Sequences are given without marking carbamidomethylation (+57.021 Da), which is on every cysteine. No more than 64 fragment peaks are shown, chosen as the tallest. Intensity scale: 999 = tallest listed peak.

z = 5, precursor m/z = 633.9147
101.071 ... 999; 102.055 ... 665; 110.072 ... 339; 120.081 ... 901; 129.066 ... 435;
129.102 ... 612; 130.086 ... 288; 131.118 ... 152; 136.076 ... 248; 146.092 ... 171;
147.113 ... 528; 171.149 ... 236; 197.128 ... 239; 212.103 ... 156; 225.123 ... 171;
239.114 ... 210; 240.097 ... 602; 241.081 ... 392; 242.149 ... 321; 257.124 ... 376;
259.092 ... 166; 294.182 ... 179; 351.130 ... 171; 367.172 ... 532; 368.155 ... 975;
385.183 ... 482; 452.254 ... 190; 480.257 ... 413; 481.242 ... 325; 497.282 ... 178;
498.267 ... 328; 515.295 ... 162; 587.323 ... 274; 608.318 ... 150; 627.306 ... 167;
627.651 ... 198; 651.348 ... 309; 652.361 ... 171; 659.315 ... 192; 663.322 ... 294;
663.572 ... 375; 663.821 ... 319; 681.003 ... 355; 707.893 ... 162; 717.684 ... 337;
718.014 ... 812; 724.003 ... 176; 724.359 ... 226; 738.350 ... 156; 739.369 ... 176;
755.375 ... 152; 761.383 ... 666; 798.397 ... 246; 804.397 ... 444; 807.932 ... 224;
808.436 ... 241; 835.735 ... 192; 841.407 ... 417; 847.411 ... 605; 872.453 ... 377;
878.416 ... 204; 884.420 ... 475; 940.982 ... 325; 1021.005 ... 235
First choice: QQQLQEELQCHEAELQHLRDTVASFK, near certain, 99%
PTMs: only the fixed ones; Chemical formula: C134H213N41O46S; Monoisotopic mass: 3164.5309 Da; Precursor error: +2.0 ppm; Explained intensity: 70%; Bond coverage: 17 of 25; Species: Homo sapiens; Observed mass: 3164.537 Da; Order not shown by the fragments: L8-Q9, A13-E14, H17-D20, T21-V22, A23-S24
Identified fragments: 101.07: a1 | 368.16: b3-NH3 | 120.08: immonium F | 761.38: y19+++ | 102.06: immonium E | 129.10: y1-H2O | 847.41: y21+++ | 240.10: b2-NH3 | 367.17: b3-H2O | 147.11: y1 | 385.18: b3 | 884.42: b7 | 804.40: y20+++ | 480.26: b4-H2O | 241.08: internal EE-H2O | 872.45: y15++ | 257.12: b2 | 681.00: y17+++ | 110.07: immonium H | 498.27: b4 | 940.98: y16++ | 481.24: b4-NH3 | 242.15: internal QL | 651.35: y11++ | 130.09: y1-NH3 | 587.32: y10++ | 808.44: y14++ isotope | 1021.01: y17++ | 807.93: y14++ | 239.11: b2-H2O | 627.65: y16+++ | 452.25: y4 | 294.18: y2 | 652.36: y6 | 259.09: internal EE | 707.89: y12++ | 738.35: b6-NH3 | 755.38: b6 | 608.32: b5-H2O

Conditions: The sample was taken from Homo sapiens. Recorded for this sample: material: ejaculated spermatozoa. Cleaved with trypsin. The method of fragmentation was HCD.